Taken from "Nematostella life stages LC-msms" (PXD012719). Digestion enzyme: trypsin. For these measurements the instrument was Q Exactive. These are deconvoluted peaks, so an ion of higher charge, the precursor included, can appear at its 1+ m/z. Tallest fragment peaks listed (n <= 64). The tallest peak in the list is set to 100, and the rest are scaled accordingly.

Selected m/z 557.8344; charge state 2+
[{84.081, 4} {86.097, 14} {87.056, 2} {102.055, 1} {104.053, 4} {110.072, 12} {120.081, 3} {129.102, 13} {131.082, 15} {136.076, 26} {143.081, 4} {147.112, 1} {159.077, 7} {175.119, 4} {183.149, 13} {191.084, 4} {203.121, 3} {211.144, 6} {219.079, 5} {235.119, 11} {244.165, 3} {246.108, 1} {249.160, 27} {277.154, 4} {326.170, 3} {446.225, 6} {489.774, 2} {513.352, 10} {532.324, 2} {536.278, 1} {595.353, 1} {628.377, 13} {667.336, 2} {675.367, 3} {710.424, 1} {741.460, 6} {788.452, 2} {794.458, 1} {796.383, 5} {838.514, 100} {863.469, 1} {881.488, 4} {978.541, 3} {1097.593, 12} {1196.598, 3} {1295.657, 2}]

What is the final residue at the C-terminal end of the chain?
Residue: lysine (K).

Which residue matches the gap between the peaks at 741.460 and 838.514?
Observed difference: 97.054. Matching residue: proline (P). Residue mass: 97.053.

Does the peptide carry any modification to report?
No.

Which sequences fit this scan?
YLPLDLRPK [99%]

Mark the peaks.
147.11 y1, 244.17 y2, 513.35 y4, 628.38 y5, 741.46 y6, 838.51 y7, 277.15 b2, 129.10 y1-18, 249.16 a2, 183.15 int. LP-28, 211.14 int. LP, 326.17 int. PLD, 595.35 int. PLDLR, 84.08 imm. K-17, 86.10 imm. L/I, 136.08 imm. Y

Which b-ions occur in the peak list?
b2.